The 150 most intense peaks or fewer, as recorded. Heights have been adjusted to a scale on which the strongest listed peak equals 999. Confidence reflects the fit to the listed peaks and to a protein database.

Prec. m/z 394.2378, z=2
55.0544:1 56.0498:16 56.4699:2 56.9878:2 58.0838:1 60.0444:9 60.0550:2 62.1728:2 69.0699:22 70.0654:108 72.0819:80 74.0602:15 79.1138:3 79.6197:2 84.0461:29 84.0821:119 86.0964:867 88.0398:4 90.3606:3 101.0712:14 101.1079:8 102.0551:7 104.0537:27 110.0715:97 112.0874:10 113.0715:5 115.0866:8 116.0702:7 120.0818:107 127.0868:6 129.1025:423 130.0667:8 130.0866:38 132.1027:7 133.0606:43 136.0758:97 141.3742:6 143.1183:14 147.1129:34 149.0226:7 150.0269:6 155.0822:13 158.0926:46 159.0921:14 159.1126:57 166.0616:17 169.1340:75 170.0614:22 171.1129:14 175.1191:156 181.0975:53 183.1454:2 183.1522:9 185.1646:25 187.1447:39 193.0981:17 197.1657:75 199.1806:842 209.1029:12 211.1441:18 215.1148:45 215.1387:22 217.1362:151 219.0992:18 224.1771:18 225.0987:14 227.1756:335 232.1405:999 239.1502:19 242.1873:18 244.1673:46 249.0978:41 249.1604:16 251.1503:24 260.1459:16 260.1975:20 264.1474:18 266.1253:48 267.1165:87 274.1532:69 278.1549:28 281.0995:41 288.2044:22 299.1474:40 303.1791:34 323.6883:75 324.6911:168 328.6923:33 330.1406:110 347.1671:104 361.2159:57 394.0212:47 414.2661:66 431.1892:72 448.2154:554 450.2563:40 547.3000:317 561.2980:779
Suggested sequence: ILLTDGR
Certainty: low, 45%
Close rivals: IIITDGR - low, 45%; LILDSAR - very low, 10%
Fragment ions, taking the likeliest candidate: 175.1191 y1 +R, 232.1405 y2 +G, 347.1671 y3 +D, 448.2154 y4 +T, 561.2980 y5 +L, 227.1756 b2 +IL, 158.0926 y1-NH3, 215.1148 y2-NH3, 330.1406 y3-NH3, 431.1892 y4-NH3, 328.6923 y6-H2O²⁺, 199.1806 a2, 187.1447 int. LT-CO, 215.1387 int. LT, 74.0602 imm. T, 86.0964 imm. L/I, 88.0398 imm. D, 112.0874 imm. R-NH3

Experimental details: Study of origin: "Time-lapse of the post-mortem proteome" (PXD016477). The analysed material came from Mus musculus. This study follows the proteome of the mouse mandible (dentary) through post-mortem time to see which cellular pathways persist or change after death. Dentaries from adult male mice kept at 21 °C after death were collected at 1, 3, 6, 24, 96, 168 and 720 h post-mortem, with three or four dentaries per time point, and compared by label-free spectral counting. Sample details: strain: CBB6F1; material: mandible (dentary); genotype: wild type; treatment: post-mortem at 21 °C; time: 24 h post-mortem. The proteins underwent trypsin digestion. Spectrometer: Q Exactive.